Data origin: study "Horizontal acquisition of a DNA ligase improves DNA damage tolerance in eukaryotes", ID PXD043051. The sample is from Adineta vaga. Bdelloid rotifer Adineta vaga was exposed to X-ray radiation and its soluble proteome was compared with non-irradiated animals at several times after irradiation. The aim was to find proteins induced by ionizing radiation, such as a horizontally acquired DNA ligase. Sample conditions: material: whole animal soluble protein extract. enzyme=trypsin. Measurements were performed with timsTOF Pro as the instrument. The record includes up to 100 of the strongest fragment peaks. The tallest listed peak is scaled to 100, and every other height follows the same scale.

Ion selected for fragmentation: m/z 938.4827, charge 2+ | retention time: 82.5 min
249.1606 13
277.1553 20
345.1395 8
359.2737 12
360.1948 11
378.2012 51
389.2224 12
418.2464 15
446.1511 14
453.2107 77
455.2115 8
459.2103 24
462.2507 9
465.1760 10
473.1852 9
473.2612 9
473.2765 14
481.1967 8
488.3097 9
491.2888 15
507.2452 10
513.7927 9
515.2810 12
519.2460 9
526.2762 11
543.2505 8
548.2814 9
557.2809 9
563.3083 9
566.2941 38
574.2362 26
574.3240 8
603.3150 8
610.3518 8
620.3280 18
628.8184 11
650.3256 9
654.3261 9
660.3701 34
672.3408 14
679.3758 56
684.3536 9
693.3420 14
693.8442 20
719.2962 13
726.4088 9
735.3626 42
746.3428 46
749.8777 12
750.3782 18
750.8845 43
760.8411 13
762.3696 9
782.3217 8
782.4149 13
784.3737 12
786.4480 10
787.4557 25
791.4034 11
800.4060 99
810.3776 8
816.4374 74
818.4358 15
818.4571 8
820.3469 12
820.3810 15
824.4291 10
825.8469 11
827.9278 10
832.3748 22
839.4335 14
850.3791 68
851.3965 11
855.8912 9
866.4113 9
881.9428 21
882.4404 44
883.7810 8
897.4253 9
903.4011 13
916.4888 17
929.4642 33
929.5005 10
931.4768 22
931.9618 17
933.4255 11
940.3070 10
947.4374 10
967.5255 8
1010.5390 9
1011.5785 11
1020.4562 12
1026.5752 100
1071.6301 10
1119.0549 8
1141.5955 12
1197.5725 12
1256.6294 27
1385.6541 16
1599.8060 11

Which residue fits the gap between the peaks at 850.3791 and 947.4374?
Observed difference: 97.0583. Matching residue: proline (P). Residue mass: 97.0528.

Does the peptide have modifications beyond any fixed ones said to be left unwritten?
None.

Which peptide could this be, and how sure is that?
LYTLEDDPLHLLYDR - 99%

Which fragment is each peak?
453.2107 -> y3 +YDR, 566.2941 -> y4 +L, 679.3758 -> y5 +L, 816.4374 -> y6 +H, 1026.5752 -> y8 +PL, 513.7927 -> y8²⁺, 1141.5955 -> y9 +D, 1256.6294 -> y10 +D, 628.8184 -> y10²⁺, 1385.6541 -> y11 +E, 693.3420 -> y11²⁺, 749.8777 -> y12²⁺ +L, 1599.8060 -> y13 +T, 800.4060 -> y13²⁺, 881.9428 -> y14²⁺ +Y, 277.1553 -> b2 +LY, 378.2012 -> b3 +T, 491.2888 -> b4 +L, 620.3280 -> b5 +E, 735.3626 -> b6 +D, 850.3791 -> b7 +D, 947.4374 -> b8 +P, 1197.5725 -> b10 +LH, 548.2814 -> y4-H2O, 791.4034 -> y13-H2O²⁺, 360.1948 -> b3-H2O, 473.2765 -> b4-H2O, 832.3748 -> b7-H2O, 249.1606 -> a2, 929.4642 -> precursor-H2O²⁺, 459.2103 -> int TLED, 473.1852 -> int LEDD, 507.2452 -> int YTLE, 693.8442 -> y11²⁺ 13C, 750.3782 -> y12²⁺ 13C, 882.4404 -> y14²⁺ 13C

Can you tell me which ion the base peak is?
m/z 1026.5752 is y8: the last 8 residues (PLHLLYDR), charge 1+.

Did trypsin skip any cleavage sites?
No, none.

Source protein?
Uncharacterized protein (XAT740_LOCUS9122, A0A814B3J4, Adineta ricciae), residues 219 to 233; the same sequence is also encoded elsewhere (other genes: 2).